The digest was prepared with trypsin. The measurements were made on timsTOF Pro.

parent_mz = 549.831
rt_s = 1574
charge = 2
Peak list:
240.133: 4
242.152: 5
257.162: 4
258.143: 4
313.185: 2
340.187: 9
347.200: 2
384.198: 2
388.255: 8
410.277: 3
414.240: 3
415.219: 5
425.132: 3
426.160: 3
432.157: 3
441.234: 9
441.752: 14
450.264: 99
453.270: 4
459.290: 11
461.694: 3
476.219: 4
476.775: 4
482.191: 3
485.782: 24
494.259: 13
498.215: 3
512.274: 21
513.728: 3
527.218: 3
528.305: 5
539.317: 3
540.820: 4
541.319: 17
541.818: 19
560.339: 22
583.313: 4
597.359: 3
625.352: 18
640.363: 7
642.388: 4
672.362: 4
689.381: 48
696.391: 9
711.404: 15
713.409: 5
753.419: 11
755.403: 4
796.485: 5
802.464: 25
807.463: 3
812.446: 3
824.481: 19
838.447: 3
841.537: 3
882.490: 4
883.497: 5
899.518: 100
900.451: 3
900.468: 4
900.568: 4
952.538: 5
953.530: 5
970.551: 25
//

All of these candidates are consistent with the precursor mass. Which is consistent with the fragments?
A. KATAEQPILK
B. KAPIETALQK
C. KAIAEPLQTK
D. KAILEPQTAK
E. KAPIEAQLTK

The peptide is KAPIETALQK (B). The number of matched b and y ions is 6 for A, 16 for B, 6 for C, 6 for D and 11 for E.

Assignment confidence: firm, 99%
Ions assigned:
- 899.518: y8
- 450.264: y8 2+
- 689.381: y6
- 970.551: y9
- 802.464: y7
- 485.782: y9 2+
- 560.339: y5
- 824.481: b8
- 541.818: parent-NH3 2+ M+1
- 625.352: int PIETAL
- 541.319: parent-NH3 2+
- 711.404: b7
- 441.752: y8-NH3 2+
- 459.290: y4
- 340.187: int PIE
- 441.234: int PIET
- 388.255: y3
- 640.363: b6
- 952.538: b9
- 953.530: y9-NH3
- 796.485: a8
- 415.219: int IETA
- 883.497: y8-NH3 M+1
- 540.820: parent-H2O 2+
- 258.143: y2-NH3
- 882.490: y8-NH3
- 476.775: b9 2+
- 257.162: y2-H2O
- 672.362: y6-NH3
- 410.277: b4
- 539.317: b5
- 807.463: b8-NH3
- 347.200: b7-H2O 2+
- 313.185: int ALQ